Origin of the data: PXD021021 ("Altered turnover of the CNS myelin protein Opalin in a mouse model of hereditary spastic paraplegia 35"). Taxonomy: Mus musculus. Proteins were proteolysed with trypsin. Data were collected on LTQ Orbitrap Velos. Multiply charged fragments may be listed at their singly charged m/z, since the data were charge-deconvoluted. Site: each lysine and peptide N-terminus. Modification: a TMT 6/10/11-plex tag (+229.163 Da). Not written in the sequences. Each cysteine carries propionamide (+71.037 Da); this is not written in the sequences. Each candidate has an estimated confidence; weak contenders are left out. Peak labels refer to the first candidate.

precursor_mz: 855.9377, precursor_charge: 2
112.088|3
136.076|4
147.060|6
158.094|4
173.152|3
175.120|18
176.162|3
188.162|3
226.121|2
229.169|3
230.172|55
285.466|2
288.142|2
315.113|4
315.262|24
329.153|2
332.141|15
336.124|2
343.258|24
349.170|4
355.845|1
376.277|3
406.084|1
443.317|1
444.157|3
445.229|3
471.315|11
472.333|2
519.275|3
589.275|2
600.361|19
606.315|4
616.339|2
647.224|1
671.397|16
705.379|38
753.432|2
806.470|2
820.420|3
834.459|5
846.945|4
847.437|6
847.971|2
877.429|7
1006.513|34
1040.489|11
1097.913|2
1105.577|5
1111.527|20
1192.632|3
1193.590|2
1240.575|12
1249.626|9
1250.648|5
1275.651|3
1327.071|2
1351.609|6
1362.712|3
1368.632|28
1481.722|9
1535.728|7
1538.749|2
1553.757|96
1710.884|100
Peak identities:
175.120 y1
349.170 y2
519.275 y4
606.315 y5
705.379 y6
877.429 y8
1040.489 y9
1111.527 y10
1240.575 y11
1368.632 y12
343.258 b1
471.315 b2
600.361 b3
671.397 b4
834.459 b5
1006.513 b7
1105.577 b8
1249.626 b10
1362.712 b11
158.094 y1-NH3
332.141 y2-NH3
445.229 y3-NH3
589.275 y5-NH3
1351.609 y12-NH3
315.262 a1
443.317 a2
806.470 a5
846.945 precursor-H2O++
847.437 precursor-NH3++
1710.884 precursor
288.142 internal LC
336.124 internal YGD
112.088 imm R-NH3
136.076 imm Y
230.172 cleaved tag
Assignment: IQEAYGDVSGLCR
How sure: very high, 99%
Calculated monoisotopic mass: 1709.8610 Da; Precursor error: -0.1 ppm; Source protein: Calcium-transporting ATPase (Atp2b3, Q0VF55)